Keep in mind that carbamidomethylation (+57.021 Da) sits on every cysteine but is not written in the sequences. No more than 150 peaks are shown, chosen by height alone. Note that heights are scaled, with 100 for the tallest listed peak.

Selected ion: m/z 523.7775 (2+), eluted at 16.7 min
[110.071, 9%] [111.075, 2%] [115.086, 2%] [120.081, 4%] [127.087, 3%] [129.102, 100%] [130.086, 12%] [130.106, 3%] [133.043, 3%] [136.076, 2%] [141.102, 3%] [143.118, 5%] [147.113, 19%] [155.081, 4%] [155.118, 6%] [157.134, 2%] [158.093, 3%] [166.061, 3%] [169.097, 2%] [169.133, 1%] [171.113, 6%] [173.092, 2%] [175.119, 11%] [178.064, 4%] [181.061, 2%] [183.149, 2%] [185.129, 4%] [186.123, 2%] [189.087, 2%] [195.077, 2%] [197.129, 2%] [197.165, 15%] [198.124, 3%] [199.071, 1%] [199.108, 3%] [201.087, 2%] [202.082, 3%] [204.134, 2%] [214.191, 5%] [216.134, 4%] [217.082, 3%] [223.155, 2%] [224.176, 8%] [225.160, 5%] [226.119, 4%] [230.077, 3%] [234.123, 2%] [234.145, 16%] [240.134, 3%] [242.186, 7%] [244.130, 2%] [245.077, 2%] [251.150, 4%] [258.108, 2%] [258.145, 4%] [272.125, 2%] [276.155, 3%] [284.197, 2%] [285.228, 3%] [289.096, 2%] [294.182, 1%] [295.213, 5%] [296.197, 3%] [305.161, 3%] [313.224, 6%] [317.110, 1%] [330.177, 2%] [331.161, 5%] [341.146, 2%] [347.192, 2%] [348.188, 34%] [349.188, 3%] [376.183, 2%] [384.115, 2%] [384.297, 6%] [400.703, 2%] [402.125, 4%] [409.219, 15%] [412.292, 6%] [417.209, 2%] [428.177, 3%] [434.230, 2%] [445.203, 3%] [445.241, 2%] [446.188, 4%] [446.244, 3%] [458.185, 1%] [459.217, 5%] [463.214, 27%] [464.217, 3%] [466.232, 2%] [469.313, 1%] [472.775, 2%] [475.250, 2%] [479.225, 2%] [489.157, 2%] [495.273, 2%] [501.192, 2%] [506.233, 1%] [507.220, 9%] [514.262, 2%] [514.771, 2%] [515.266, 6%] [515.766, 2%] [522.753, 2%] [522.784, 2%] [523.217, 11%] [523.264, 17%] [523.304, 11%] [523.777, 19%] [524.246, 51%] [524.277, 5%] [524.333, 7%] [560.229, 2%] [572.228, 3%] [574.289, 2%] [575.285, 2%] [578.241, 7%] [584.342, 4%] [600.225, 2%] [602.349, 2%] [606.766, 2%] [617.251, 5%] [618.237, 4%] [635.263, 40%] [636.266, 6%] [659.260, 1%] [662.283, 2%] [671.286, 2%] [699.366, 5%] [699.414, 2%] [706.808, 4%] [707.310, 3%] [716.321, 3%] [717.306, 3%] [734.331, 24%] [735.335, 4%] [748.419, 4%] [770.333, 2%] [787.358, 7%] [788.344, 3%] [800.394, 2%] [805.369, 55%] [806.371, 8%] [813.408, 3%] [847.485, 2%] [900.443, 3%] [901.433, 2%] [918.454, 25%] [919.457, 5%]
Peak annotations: 147.113 is y1, 234.145 is y2, 348.188 is y3, 463.214 is y4, 578.241 is y5, 635.263 is y6, 734.331 is y7, 805.369 is y8, 918.454 is y9, 242.186 is b2, 313.224 is b3, 412.292 is b4, 469.313 is b5, 584.342 is b6, 699.366 is b7, 813.408 is b8, 900.443 is b9, 129.102 is y1-H2O, 130.086 is y1-NH3, 216.134 is y2-H2O, 330.177 is y3-H2O, 331.161 is y3-NH3, 445.203 is y4-H2O, 446.188 is y4-NH3, 560.229 is y5-H2O, 617.251 is y6-H2O, 618.237 is y6-NH3, 716.321 is y7-H2O, 717.306 is y7-NH3, 787.358 is y8-H2O, 788.344 is y8-NH3, 901.433 is y9-NH3, 224.176 is b2-H2O, 225.160 is b2-NH3, 295.213 is b3-H2O, 296.197 is b3-NH3, 214.191 is a2, 285.228 is a3, 384.297 is a4, 514.771 is prec-H2O^2, 515.266 is prec-NH3^2, 523.777 is prec^2, 143.118 is internal-AV-CO, 157.134 is internal-LA-CO, 171.113 is internal-AV, 185.129 is internal-LA, 202.082 is internal-NS, 230.077 is internal-N(+0.98)N, 272.125 is internal-VGD, 284.197 is internal-LAV, 317.110 is internal-N(+0.98)NS, 402.125 is internal-GDN(+0.98)N, 130.106 is y1-H2O isotope, 349.188 is y3 isotope, 464.217 is y4 isotope, 515.766 is prec-NH3^2 isotope, 524.277 is prec^2 isotope, 636.266 is y6 isotope, 735.335 is y7 isotope, 806.371 is y8 isotope, 919.457 is y9 isotope
Best match: KLAVGDN(+0.98)NSK - 99%
PTMs: deamidation on N7
Share of listed intensity explained: 62%
Bond coverage: 9 of 9
Organism: Homo sapiens
Residues whose order the peaks leave open: none

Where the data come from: Sample: Homo sapiens. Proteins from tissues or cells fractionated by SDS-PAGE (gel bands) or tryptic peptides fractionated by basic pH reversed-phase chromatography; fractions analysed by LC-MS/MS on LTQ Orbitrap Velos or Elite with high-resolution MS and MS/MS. Conditions of this sample: clinical group: histologically normal; time: adult; material: natural killer cells; extract: SDS-PAGE gel protein fractionation; method: gel fractionation, LTQ Orbitrap Elite; fraction: 05. Proteins were subjected to digestion with trypsin. Fragmentation | HCD.